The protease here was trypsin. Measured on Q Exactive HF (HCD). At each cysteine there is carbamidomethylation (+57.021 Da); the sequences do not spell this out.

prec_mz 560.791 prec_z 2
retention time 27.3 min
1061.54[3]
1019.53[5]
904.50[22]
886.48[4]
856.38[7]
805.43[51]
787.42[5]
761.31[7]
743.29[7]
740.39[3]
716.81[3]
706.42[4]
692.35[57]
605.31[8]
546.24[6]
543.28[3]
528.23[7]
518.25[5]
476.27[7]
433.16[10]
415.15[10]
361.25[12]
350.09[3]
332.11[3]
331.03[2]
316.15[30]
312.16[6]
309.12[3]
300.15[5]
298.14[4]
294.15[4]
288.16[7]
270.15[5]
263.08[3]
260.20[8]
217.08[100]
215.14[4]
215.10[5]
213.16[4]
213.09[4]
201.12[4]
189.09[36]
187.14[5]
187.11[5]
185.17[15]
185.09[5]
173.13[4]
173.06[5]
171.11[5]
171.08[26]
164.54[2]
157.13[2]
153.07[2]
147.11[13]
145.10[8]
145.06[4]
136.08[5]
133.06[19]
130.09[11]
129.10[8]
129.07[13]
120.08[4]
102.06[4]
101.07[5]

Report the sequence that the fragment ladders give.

From precursor m/z 560.791 and charge 2+, the neutral mass comes to 1119.567 Da.

y ions, from the C-terminus, starting at water plus a proton (19.018):
y1 147.11: +128.09 = K
y2 260.20: +113.09 = L/I
y3 361.25: +101.05 = T
y4 476.27: +115.02 = D
y5 605.31: +129.04 = E
y6 692.35: +87.04 = S
y7 805.43: +113.08 = L/I
y8 904.50: +99.07 = V
y9 1019.53: +115.03 = D
What remains between the final y ion and the whole peptide (MH+)? 101.04 = T

From the N-terminus, the b series, with one proton (1.007) as its origin:
b2 217.08: +216.07 = possibly D + T, or E + S (order not shown)
b3 316.15: +99.07 = V

Calculated mass 1119.566 Da; matched peptide TDVLSEDTIK. The masses do not tell L from I, so that choice is not read from the ladders.

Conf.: very high
Labelled peaks: immonium E (102.06) | y(1)-H2O (129.10) | y(1)-NH3 (130.09) | y(1) (147.11) | internal LS-CO (173.13) | internal VL-CO (185.17) | internal DV-CO (187.11) | internal TI-CO (187.14) | a(2) (189.09) | internal LS (201.12) | internal VL (213.16) | internal DV (215.10) | internal TI (215.14) | b(2) (217.08) | y(2) (260.20) | a(3) (288.16) | b(3)-H2O (298.14) | b(3) (316.15) | internal SED (332.11) | y(3) (361.25) | internal SEDT (433.16) | y(4) (476.27) | y(5) (605.31) | y(6) (692.35) | y(7)-H2O (787.42) | y(7) (805.43) | y(8) (904.50) | y(9) (1019.53)